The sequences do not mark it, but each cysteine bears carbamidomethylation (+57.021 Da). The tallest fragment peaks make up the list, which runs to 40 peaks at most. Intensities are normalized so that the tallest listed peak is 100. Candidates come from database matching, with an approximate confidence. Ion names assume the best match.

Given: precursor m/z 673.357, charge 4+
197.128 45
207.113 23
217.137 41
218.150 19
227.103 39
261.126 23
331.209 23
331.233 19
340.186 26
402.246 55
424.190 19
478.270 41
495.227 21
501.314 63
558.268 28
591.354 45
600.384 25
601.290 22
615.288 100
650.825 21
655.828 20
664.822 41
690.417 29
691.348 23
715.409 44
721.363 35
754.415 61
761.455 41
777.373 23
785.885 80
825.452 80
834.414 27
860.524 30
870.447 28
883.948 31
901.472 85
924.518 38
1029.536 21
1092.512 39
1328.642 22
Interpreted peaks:
  218.150 y2
  331.233 y3
  478.270 y4
  591.354 y5
  754.415 y6
  825.452 y7
  924.518 y8
  1092.512 b9
  615.288 b10²⁺
  1328.642 b11
  664.822 b11²⁺
  721.363 b12²⁺
  785.885 b13²⁺
  834.414 b14²⁺
  883.948 b15²⁺
  690.417 y6-CH4SO
  761.455 y7-CH4SO
  860.524 y8-CH4SO
  777.373 b13-NH3²⁺
  197.128 internal-PV
  227.103 internal-EP
  261.126 internal-LM(ox)
  340.186 internal-LEP
  424.190 internal-YLM(ox)
  495.227 internal-AYLM(ox)
Top hit: NPFSTRPYEHVLEPVVAYLM(ox)IAK - 0.99
Monoisotopic mass: 2689.3938 Da | Bond coverage: 13 of 22 | Organism: Roseburia intestinalis | Measured neutral mass: 2689.399 Da
Likely interfering peptide: LMGEFLINAQGEDVVAGVR (3+), giving y3 331.209, y4 402.246, y5 501.314, y6 600.384, b6 691.348, y7 715.409, y9 901.472, y10 1029.536

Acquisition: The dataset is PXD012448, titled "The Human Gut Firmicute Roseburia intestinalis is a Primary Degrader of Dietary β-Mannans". The sample under study is from Roseburia intestinalis L1-82. The sample: strain: L1-82; genome: PRJNA30005; medium: YCFA with 0.5% acetylated galactoglucomannan; time: mid-exponential phase. Protease: trypsin. The spectra come from Q Exactive, and fragmentation was by HCD.